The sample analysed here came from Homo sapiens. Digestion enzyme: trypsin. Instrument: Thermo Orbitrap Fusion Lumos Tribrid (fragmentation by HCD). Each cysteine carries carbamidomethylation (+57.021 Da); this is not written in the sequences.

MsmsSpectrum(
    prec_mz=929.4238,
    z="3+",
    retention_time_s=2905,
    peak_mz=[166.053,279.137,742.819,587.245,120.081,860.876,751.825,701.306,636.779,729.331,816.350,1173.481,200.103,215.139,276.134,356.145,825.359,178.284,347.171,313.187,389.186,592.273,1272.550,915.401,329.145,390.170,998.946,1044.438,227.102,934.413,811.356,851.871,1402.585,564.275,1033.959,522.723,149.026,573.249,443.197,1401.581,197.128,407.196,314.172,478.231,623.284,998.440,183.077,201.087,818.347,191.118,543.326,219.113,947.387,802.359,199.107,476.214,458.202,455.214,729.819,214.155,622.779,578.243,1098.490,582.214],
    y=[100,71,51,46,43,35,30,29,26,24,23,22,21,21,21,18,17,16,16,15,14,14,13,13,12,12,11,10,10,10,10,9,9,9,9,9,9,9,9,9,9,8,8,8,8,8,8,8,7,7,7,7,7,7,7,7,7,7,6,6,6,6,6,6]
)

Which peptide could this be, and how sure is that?
PEEVHHGEEEVETFAFQAEIAQLM[+15.9949]
Match confidence: 0.99

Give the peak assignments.
120.081: imm(F), 166.053: y1, 183.077: AE-H2O internal, 191.118: FA-CO internal, 199.107: a2, 200.103: QA internal, 201.087: AE internal, 215.139: y2-CH4SO, 219.113: FA internal, 227.102: b2, 276.134: FQ internal, 279.137: y2, 313.187: IAQ internal, 314.172: AEI internal, 329.145: QAE internal, 347.171: AFQ internal, 356.145: b3, 389.186: y3-H2O, 390.170: y3-NH3, 407.196: y3, 455.214: b4, 458.202: b8++, 476.214: FQAE internal, 478.231: y4, 522.723: b9++, 564.275: a5, 578.243: b10-H2O++, 587.245: b10++, 592.273: b5, 636.779: b11++, 701.306: b12++, 729.331: b6, 742.819: b13-H2O++, 751.825: b13++, 816.350: b14-H2O++, 825.359: b14++, 851.871: b15-H2O++, 860.876: b15++, 915.401: b8, 934.413: b16++, 998.440: b17++, 998.946: b17++ isotope, 1033.959: b18++, 1044.438: b9, 1173.481: b10, 1272.550: b11, 1401.581: b12, 1402.585: b12 isotope

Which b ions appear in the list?
b2, b3, b4, b5, b6, b8, b9, b10, b11, b12, b13, b14, b15, b16, b17 and b18.